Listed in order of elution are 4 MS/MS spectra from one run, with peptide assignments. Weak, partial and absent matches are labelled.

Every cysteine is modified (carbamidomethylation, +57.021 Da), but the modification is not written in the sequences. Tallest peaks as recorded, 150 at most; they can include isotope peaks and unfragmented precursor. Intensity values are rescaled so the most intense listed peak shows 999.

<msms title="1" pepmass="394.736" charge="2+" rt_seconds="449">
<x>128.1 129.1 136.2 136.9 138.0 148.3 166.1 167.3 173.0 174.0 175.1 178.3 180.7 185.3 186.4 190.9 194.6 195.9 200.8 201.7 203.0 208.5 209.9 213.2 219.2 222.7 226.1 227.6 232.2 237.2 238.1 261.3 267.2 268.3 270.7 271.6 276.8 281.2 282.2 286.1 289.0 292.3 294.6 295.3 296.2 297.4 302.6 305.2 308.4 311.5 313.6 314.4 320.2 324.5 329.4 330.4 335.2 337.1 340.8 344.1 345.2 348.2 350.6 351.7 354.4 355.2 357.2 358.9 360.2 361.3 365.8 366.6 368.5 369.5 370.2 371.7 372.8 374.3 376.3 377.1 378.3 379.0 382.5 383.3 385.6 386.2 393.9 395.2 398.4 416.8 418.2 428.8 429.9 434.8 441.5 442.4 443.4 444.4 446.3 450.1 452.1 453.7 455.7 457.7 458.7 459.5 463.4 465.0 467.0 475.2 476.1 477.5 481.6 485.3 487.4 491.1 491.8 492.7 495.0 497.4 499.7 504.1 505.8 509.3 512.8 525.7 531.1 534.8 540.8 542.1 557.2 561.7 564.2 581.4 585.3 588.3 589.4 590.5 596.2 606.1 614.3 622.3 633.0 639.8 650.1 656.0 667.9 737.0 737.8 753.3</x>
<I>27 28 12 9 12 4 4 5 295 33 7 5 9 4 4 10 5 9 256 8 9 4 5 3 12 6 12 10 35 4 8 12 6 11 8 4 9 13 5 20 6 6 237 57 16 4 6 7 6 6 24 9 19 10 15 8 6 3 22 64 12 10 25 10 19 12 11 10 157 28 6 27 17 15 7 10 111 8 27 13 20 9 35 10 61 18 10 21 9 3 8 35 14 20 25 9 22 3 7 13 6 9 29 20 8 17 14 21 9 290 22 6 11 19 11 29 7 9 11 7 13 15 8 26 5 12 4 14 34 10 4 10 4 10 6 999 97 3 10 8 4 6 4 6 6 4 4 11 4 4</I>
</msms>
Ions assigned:
173.0	a2
232.2	y2
294.6	y5 2+
360.2	y3
361.3	y3 isotope
475.2	y4
476.1	y4 isotope
588.3	y5
589.4	y5 isotope
First choice: TVIDKGR [moderate, 80%]

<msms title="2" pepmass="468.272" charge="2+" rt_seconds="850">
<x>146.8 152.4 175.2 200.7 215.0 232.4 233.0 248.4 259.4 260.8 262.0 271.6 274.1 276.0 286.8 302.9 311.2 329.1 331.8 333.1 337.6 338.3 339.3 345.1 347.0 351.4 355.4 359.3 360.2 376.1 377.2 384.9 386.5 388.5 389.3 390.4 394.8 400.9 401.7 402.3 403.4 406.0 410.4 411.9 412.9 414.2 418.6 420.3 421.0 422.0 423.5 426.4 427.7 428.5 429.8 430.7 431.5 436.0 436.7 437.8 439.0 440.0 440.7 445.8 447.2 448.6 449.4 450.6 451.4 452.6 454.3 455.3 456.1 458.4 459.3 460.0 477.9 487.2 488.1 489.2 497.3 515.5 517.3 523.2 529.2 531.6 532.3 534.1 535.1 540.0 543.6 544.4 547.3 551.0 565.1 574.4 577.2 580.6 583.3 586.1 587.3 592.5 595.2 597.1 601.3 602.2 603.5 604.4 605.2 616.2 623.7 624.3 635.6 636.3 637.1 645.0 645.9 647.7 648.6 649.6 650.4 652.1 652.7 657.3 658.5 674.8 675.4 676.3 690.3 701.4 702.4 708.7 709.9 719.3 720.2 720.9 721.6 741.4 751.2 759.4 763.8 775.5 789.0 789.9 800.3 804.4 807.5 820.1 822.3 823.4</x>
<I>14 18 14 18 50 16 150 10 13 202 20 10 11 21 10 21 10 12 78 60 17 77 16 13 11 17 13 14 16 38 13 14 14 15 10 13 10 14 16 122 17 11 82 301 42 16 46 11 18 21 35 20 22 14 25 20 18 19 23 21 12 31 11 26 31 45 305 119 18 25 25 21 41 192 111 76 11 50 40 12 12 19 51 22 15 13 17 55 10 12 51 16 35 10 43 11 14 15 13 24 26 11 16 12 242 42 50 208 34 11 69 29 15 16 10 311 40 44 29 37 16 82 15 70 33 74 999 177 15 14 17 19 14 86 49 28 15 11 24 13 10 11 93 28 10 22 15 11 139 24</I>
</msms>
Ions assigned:
233.0	a2
260.8	b2
402.3	y3
403.4	y3 isotope
411.9	y7 2+
517.3	y4
534.1	b5
535.1	b5 isotope
604.4	y5
657.3	y6-H2O
658.5	y6-H2O isotope
675.4	y6
676.3	y6 isotope
822.3	y7
823.4	y7 isotope
First choice: IFASDRVK [high, 95%]
Mods: none
Calculated monoisotopic mass: 934.5236 Da
Order not shown by the fragments: R6-K8

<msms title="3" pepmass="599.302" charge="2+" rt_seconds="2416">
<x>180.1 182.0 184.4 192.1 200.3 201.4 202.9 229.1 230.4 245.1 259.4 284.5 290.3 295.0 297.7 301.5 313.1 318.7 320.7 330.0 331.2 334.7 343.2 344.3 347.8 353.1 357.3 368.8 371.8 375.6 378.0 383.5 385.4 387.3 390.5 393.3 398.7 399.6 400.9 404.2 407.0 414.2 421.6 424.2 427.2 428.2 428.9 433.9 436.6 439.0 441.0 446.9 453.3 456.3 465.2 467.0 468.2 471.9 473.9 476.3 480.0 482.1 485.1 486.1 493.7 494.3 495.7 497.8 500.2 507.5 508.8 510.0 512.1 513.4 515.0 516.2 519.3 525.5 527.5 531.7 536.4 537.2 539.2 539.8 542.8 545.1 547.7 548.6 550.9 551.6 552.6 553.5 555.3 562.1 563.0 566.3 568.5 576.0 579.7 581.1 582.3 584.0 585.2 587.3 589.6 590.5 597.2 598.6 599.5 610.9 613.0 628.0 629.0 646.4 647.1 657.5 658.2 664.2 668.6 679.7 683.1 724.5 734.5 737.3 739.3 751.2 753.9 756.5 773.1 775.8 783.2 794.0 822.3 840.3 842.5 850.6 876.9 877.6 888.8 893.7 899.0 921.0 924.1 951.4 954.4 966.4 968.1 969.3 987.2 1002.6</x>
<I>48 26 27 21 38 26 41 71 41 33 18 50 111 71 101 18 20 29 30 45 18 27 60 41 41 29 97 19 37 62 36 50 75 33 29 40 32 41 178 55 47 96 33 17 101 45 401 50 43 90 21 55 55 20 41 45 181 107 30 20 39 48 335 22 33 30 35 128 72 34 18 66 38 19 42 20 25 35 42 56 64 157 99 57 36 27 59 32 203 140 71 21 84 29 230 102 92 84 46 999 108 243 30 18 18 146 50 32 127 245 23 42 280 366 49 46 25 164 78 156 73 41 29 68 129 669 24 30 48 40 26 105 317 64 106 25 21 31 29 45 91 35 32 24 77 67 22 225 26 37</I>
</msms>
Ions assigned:
229.1	b2
404.2	y3
428.9	b4-H2O
485.1	y8 2+
664.2	y5
751.2	y6
822.3	y7
969.3	y8
First choice: EVFASLFNDR [high, 90%]
Mods: none
Calculated monoisotopic mass: 1196.5826 Da
Order not shown by the fragments: E1-V2, L6-F7, N8-R10

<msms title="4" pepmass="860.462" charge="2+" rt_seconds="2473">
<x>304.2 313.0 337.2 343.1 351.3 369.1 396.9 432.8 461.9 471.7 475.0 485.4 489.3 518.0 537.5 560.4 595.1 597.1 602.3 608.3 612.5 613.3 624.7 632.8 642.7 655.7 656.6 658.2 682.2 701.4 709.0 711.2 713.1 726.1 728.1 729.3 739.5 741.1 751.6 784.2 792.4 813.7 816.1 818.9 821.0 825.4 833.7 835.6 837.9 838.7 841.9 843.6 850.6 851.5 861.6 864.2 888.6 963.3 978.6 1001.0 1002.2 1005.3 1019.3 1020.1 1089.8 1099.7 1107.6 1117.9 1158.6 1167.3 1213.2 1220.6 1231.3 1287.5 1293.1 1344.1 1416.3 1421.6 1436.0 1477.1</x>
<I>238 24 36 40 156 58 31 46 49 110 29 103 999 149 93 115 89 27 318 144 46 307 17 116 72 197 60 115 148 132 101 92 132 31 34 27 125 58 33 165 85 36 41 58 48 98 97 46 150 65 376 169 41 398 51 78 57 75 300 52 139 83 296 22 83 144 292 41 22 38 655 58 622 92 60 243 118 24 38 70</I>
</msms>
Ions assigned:
304.2	y2
369.1	b4-H2O
432.8	y7 2+
489.3	y4
602.3	y5
613.3	b6
701.4	y6
739.5	y13 2+
851.5	precursor-H2O 2+
1107.6	y9
1220.6	y10
First choice: EISGILDQYVIGQER [moderate, 80%]

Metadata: Cleaved with trypsin. Run on LTQ Orbitrap, fragmented with CID. The fragment scans are low resolution (about ±0.5 m/z).